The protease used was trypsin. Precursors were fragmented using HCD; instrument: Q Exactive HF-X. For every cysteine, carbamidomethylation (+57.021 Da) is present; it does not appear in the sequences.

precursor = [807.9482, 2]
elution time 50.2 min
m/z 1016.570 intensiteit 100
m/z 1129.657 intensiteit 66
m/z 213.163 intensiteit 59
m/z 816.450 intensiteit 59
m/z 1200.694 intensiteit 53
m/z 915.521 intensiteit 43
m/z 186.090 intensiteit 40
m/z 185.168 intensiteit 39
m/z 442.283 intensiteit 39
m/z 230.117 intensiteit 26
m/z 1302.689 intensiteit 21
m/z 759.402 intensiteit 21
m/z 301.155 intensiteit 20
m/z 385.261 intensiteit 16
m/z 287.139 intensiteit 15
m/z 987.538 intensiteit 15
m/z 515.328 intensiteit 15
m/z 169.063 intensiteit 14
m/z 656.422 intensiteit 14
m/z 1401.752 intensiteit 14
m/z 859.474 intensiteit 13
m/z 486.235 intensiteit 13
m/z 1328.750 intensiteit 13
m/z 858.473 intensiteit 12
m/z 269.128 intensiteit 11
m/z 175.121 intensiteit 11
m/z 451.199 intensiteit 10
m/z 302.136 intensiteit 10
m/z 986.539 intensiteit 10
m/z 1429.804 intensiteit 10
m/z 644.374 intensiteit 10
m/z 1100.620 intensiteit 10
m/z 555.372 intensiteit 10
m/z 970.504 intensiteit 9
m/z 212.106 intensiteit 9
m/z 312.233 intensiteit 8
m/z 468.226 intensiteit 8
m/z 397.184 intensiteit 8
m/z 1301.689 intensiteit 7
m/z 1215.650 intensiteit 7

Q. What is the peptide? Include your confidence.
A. GQTQALTVCTLGPLR (confidence 99%)

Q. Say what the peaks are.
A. y1 = 175.12, y3 = 385.26, y4 = 442.28, y5 = 555.37, y6 = 656.42, y7 = 816.45, y8 = 915.52, y9 = 1016.57, y10 = 1129.66, y11 = 1200.69, y12 = 1328.75, y13 = 1429.80, b2 = 186.09, b3 = 287.14, b5 = 486.24, b2-17 = 169.06, b3-18 = 269.13, b4-18 = 397.18, b5-18 = 468.23, int. QT-18 = 212.11, int. QT = 230.12, int. TQA = 301.16